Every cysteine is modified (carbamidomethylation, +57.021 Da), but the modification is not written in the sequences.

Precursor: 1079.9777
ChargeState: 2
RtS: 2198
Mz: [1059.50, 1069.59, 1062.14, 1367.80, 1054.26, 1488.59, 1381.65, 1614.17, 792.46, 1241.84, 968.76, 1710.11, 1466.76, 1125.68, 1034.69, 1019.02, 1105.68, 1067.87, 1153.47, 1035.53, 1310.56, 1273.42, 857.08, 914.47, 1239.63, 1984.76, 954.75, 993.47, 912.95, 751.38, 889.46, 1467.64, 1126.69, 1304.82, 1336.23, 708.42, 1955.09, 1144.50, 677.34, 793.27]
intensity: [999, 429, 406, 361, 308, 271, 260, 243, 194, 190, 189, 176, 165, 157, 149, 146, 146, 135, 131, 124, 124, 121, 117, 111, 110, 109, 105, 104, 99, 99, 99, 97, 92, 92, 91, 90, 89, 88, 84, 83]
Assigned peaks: 1054.26: y8, 1125.68: y9, 1367.80: y11, 1466.76: y12, 1955.09: y16, 792.46: b7, 1034.69: b9, 1105.68: b10, 1984.76: b17, 677.34: y5-H2O, 793.27: b7 isotope, 1035.53: b9 isotope, 1126.69: y9 isotope, 1467.64: y12 isotope
Proposed peptide: M(ox)GDILFVELADEDDEFER, 0.90
Modified residues: oxidation on M1 | Chemical formula: C93H139N21O36S | Calculated monoisotopic mass: 2157.9412 Da | Error: -0.2 ppm | Explained intensity: 30% | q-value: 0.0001 | Precursor neutral mass: 2157.941 Da | Order not shown by the fragments: M1-G2, D3-F6, E8-L9, D11-E17

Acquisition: Sample: Eubacterium limosum. The protein sample was treated with trypsin for digestion. MS instrument: Orbitrap Fusion. Fragments were measured at unit resolution, so match them within 0.5 m/z.